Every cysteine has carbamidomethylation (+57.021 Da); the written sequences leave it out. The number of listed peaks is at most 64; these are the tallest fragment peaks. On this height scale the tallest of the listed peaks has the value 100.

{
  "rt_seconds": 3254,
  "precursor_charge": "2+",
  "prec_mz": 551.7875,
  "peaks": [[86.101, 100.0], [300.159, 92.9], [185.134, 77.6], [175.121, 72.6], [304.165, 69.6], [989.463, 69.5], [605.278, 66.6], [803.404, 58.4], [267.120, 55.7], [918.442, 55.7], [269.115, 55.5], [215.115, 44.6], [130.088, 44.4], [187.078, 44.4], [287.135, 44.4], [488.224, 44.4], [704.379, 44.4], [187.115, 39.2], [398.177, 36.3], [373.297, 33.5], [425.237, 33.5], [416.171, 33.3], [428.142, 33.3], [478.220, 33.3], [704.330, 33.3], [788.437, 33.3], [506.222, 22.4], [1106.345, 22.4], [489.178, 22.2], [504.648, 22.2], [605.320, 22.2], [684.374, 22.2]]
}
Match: LADVVVSDER
Probability: 0.99
Calculated monoisotopic mass: 1101.5666 Da | Precursor mass error: -5.6 ppm | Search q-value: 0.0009 | Precursor neutral mass: 1101.560 Da | Stretches of unproven order: L1-A2, S7-D8
What each peak is: 175.121 (y1); 287.135 (y2-NH3); 300.159 (b3); 304.165 (y2); 506.222 (y4); 605.278 (y5); 918.442 (y8)

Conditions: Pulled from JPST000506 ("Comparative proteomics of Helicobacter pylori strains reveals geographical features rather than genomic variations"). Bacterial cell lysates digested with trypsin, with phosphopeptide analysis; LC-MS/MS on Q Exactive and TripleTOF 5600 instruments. The sample was digested using trypsin.